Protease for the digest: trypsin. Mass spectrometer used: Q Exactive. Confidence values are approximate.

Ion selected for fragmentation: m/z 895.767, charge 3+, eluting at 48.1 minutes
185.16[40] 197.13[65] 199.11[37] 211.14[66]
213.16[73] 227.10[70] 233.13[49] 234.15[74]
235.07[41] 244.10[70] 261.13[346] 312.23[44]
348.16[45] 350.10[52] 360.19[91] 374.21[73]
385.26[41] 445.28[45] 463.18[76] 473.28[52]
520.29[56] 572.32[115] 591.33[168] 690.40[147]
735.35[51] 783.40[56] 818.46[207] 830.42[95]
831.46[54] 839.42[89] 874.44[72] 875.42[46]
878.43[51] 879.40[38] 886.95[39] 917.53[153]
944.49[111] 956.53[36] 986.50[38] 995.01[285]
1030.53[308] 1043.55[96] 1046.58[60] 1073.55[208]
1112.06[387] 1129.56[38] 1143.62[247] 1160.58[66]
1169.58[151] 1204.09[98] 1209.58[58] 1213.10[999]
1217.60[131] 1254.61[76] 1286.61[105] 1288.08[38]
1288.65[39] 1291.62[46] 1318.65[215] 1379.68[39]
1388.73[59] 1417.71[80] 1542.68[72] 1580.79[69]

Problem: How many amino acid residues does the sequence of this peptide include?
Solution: The peptide is 24 residues long.

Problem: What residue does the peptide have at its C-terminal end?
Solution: R (arginine).

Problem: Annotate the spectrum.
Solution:
b2-CH4SO 197.13
int PE-CO 199.11
int PE 227.10
a2 233.13
int M(ox)S 235.07
b2 261.13
b3 348.16
int M(ox)SD 350.10
b4 463.18
y4 520.29
y10++ 572.32
y5 591.33
y6 690.40
y7 818.46
y15++ 830.42
b8-H2O 879.40
y8 917.53
y17++ 944.49
y18-NH3++ 986.50
y18++ 995.01
y19++ 1030.53
y9 1046.58
y20++ 1112.06
y10 1143.62
y21-H2O++ 1160.58
y21++ 1169.58
y22-H2O++ 1204.09
y22++ 1213.10
y23-CH4SO++ 1254.61
y23++ 1286.61
y13 1388.73
b14 1542.68

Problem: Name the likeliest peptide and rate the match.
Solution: IM(ox)SDYATVERDTGSPEVQVAMLTR [confident]

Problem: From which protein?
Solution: Small ribosomal subunit protein uS15 (rpsO, Q0RDT0), residues 11 to 34.

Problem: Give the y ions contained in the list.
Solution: y4, y5, y6, y7, y8, y9, y10, y13, y15, y17, y18, y19, y20, y21, y22 and y23.